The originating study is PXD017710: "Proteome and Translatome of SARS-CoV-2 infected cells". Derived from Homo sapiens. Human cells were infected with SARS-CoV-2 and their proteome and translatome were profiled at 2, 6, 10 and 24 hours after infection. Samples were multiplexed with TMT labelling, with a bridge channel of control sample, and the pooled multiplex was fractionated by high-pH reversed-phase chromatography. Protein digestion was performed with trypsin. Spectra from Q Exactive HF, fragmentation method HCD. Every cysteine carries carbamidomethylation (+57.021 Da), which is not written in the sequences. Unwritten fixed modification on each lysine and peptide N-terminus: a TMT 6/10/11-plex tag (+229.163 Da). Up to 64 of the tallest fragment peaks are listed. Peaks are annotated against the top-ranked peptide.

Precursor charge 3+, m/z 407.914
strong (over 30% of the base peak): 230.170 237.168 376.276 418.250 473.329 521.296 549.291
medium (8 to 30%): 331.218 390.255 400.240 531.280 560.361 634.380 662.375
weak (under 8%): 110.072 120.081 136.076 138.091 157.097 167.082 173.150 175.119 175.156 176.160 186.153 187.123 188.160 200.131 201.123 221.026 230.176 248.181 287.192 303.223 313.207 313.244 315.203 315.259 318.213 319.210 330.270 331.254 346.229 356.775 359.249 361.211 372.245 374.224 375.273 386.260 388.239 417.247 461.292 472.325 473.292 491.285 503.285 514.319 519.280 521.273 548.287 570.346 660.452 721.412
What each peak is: 201.123: int(LS); 230.170: cleaved tag; 237.168: y(2)++; 303.223: a(1); 331.218: b(1); 359.249: y(1)-NH3; 376.276: y(1); 390.255: a(2); 400.240: b(2)-H2O; 418.250: b(2); 473.329: y(2); 521.296: a(3); 531.280: b(3)-H2O; 549.291: b(3); 560.361: y(3); 634.380: a(4); 662.375: b(4)
Candidate sequences: {"TSMLSPK": "firm, 99%"}
Modifications: only the fixed ones | Molecular formula: C48[13C]8H98N10[15N]2O15S | Theoretical neutral mass: 1220.7204 Da | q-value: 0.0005 | Taxon: Homo sapiens | Neutral mass: 1220.720 Da